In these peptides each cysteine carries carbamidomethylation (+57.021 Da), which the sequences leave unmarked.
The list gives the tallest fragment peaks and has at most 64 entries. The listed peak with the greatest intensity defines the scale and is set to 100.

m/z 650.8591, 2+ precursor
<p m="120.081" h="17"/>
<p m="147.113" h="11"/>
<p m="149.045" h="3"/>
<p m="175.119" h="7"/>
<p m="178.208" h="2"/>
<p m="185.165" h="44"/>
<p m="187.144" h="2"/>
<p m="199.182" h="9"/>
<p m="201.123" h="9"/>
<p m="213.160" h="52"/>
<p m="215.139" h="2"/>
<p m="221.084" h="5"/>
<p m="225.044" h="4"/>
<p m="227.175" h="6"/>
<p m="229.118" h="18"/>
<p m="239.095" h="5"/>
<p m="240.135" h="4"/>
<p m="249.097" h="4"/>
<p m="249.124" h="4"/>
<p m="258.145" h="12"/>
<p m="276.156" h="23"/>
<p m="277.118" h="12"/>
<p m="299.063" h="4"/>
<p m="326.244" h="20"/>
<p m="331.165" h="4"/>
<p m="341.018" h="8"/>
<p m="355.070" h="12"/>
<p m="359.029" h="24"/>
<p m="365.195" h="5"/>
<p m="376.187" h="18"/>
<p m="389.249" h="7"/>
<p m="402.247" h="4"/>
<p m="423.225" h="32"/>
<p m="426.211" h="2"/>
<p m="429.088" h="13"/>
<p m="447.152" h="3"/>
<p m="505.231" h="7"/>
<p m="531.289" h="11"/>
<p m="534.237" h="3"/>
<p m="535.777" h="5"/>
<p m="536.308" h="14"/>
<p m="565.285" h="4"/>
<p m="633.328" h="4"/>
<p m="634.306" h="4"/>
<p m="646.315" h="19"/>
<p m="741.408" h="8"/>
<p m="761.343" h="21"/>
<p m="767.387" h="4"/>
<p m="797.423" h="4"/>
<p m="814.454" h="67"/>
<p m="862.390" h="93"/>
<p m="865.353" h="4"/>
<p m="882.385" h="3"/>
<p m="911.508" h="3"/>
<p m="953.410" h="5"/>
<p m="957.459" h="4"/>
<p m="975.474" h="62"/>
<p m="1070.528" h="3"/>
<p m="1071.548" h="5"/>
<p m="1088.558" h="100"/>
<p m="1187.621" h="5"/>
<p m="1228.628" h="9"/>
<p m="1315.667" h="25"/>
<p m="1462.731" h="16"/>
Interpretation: IVLLTDDEINR
Chance of being right: 99%
Mods: none | Calculated mass: 1299.7034 Da | Error: +0.2 ppm | Backbone bonds with an ion: 9 of 10 | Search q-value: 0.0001 | Protein match: Protein DIS3 homolog (LOC113500872, A0A7E5WAB7) | Location: 171-181 | Taxon: Trichoplusia ni | Measured neutral mass: 1299.704 Da | Residues the ladder does not order: I9-N10
Assignments:
175.119 → y1 +R
402.247 → y3 +IN
531.289 → y4 +E
646.315 → y5 +D
761.343 → y6 +D
862.390 → y7 +T
975.474 → y8 +L
1088.558 → y9 +L
1187.621 → y10 +V
213.160 → b2 +IV
326.244 → b3 +L
957.459 → y8-H2O
535.777 → y9-H2O++
185.165 → a2
187.144 → LT-CO internal
199.182 → LL-CO internal
215.139 → LT internal
227.175 → LL internal

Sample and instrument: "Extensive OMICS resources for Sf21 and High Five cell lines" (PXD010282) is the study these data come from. Species in the dataset: Spodoptera frugiperda and Trichoplusia ni. Recorded for this sample: strain: High Five; material: cells; extract: tryptic peptides, high pH reversed-phase prefractionated; method: MaxQuant Andromeda peak list, HCD FTMS. The sample was digested using trypsin. Fragment peaks have been charge-reduced to 1+ wherever their charge could be determined.